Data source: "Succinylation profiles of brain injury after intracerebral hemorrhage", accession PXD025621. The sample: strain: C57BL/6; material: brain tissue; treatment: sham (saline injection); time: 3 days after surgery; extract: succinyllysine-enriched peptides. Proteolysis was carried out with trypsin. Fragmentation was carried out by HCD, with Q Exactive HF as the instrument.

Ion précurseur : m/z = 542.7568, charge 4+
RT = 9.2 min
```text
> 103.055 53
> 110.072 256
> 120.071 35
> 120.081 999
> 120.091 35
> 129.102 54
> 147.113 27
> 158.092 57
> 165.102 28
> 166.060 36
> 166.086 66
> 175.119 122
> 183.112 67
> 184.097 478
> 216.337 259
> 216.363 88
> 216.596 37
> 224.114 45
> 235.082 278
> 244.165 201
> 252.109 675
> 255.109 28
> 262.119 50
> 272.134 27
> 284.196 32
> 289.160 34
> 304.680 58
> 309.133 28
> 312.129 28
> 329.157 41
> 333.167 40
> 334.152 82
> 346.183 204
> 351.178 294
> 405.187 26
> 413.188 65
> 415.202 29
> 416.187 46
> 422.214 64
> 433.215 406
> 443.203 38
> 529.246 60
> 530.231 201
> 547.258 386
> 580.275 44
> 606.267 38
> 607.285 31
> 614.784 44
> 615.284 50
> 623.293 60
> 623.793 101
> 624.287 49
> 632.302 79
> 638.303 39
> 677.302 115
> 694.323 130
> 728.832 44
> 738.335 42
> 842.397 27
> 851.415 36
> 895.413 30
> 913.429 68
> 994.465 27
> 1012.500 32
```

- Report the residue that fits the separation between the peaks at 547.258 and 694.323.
  Measured gap 147.065 versus residue mass 147.068: a match to phenylalanine (F).

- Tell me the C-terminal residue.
  Arginine (R)

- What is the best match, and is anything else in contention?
  1) NHVAGQMLHGGGSK(succ)FNSGNR: 0.99

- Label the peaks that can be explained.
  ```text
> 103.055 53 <?>
> 110.072 256 <imm H>
> 120.071 35 <?>
> 120.081 999 <imm F>
> 120.091 35 <?>
> 129.102 54 <?>
> 147.113 27 <?>
> 158.092 57 <y1-NH3>
> 165.102 28 <?>
> 166.060 36 <?>
> 166.086 66 <?>
> 175.119 122 <y1>
> 183.112 67 <?>
> 184.097 478 <?>
> 216.337 259 <?>
> 216.363 88 <?>
> 216.596 37 <?>
> 224.114 45 <a2>
> 235.082 278 <b2-NH3>
> 244.165 201 <?>
> 252.109 675 <b2>
> 255.109 28 <?>
> 262.119 50 <int(FN)>
> 272.134 27 <y2-NH3>
> 284.196 32 <?>
> 289.160 34 <y2>
> 304.680 58 <?>
> 309.133 28 <int(HGGG)>
> 312.129 28 <?>
> 329.157 41 <y3-NH3>
> 333.167 40 <b3-H2O>
> 334.152 82 <b3-NH3>
> 346.183 204 <y3>
> 351.178 294 <b3>
> 405.187 26 <b4-NH3>
> 413.188 65 <?>
> 415.202 29 <y4-H2O>
> 416.187 46 <y4-NH3>
> 422.214 64 <b4>
> 433.215 406 <y4>
> 443.203 38 <?>
> 529.246 60 <y5-H2O>
> 530.231 201 <y5-NH3>
> 547.258 386 <y5>
> 580.275 44 <b12^2>
> 606.267 38 <?>
> 607.285 31 <?>
> 614.784 44 <b13-H2O^2>
> 615.284 50 <b13-NH3^2>
> 623.293 60 <?>
> 623.793 101 <b13^2>
> 624.287 49 <?>
> 632.302 79 <?>
> 638.303 39 <?>
> 677.302 115 <y6-NH3>
> 694.323 130 <y6>
> 728.832 44 <?>
> 738.335 42 <b7>
> 842.397 27 <?>
> 851.415 36 <b8>
> 895.413 30 <?>
> 913.429 68 <?>
> 994.465 27 <?>
> 1012.500 32 <?>
```

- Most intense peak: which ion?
  At m/z 120.081 the ion is imm F, which denotes the immonium ion of phenylalanine.